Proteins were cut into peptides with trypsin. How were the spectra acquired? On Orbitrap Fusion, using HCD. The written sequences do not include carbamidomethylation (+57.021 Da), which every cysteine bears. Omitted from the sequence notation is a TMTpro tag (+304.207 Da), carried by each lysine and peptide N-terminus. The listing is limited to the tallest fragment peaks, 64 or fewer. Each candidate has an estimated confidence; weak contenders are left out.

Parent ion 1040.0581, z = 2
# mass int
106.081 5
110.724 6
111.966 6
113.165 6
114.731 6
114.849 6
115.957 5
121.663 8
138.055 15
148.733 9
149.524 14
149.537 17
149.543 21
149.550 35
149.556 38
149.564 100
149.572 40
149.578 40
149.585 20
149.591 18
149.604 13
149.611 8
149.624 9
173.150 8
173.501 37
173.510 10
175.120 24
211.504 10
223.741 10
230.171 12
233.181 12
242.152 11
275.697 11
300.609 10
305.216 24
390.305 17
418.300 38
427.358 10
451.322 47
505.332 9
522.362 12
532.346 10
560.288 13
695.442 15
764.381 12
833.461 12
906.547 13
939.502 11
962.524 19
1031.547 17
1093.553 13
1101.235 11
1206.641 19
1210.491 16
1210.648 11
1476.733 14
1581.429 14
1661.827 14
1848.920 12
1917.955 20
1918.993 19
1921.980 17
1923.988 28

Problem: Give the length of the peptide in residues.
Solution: It contains 15 residues.

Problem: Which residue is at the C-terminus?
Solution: Arginine, symbol R.

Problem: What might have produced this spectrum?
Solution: LNATEEMLQQELLSR (0.99)

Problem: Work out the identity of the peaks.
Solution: {"175.120": "y_1 +R", "1476.733": "y_12", "1661.827": "y_14 +NA", "418.300": "b_1 +L", "532.346": "b_2 +N", "833.461": "b_5 +ATE", "962.524": "b_6 +E", "1093.553": "b_7 +M", "1206.641": "b_8 +L", "390.305": "a_1", "1031.547": "p-NH3++", "305.216": "whole tag"}

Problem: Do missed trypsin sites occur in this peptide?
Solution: There are none.

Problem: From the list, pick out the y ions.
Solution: y1, y12 and y14.